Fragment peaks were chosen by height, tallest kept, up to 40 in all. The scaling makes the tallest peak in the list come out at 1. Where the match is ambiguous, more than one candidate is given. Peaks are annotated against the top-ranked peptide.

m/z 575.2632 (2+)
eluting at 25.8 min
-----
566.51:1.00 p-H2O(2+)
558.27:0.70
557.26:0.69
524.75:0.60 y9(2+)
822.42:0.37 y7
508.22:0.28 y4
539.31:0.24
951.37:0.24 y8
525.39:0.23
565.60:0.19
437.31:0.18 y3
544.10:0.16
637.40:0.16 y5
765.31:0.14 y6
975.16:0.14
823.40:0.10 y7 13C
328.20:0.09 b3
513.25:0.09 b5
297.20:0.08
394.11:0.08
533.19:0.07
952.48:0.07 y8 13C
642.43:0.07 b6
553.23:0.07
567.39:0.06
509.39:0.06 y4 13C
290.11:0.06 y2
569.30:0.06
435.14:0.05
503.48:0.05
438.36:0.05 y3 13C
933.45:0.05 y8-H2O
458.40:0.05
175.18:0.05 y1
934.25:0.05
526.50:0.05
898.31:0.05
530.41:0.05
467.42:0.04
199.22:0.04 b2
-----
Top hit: TPEGQEAFDR
Certainty: very high, 99%
Other possibilities: none close
Formula: C48H72N14O19
Theoretical neutral mass: 1148.5098 Da
Backbone bonds with an ion: 9 of 9
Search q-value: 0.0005
Taxon: Butyrivibrio fibrisolvens

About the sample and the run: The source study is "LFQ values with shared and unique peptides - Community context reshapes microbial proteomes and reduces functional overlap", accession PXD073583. Digestion protease: trypsin. The data were collected using CID fragmentation. Expect fragment mass errors of up to 0.5 m/z.